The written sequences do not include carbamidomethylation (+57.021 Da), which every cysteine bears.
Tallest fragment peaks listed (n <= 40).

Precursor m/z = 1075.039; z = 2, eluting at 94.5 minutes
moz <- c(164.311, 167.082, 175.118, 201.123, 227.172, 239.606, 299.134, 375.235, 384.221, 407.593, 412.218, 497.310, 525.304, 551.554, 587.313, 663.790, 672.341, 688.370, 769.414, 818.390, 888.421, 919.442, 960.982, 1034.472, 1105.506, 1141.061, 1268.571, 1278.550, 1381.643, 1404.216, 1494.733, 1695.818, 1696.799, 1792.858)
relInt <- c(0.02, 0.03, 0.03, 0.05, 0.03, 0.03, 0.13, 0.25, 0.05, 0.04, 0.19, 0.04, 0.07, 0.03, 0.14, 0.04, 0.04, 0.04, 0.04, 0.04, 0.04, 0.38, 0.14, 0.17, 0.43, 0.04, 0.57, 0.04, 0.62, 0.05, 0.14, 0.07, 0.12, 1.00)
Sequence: DLKPSNILYADTSGSPDSLR, probability 0.99
Chemical formula: C92H149N25O34
Theoretical neutral mass: 2148.0699 Da
Share of listed intensity explained: 87%
Bonds covered: 13 of 19
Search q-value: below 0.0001
Fragment annotation:
y1: 175.118
a2: 201.123
int(IL): 227.172
int(PSN): 299.134
y3: 375.235
int(PSNI): 412.218
int(PSNIL): 525.304
y5: 587.313
y8: 818.390
y17-NH3^2: 888.421
y9: 919.442
y18^2: 960.982
y10: 1034.472
y11: 1105.506
y12: 1268.571
y13: 1381.643
y14: 1494.733
y16: 1695.818
y17: 1792.858

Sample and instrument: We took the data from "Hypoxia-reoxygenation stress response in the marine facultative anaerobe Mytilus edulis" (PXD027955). Sample species: Mytilus edulis. The sample: material: digestive gland mitochondria; extract: phosphoprotein enrichment; treatment: normoxic control. Cleaved with trypsin. Analysis was carried out on Q Exactive.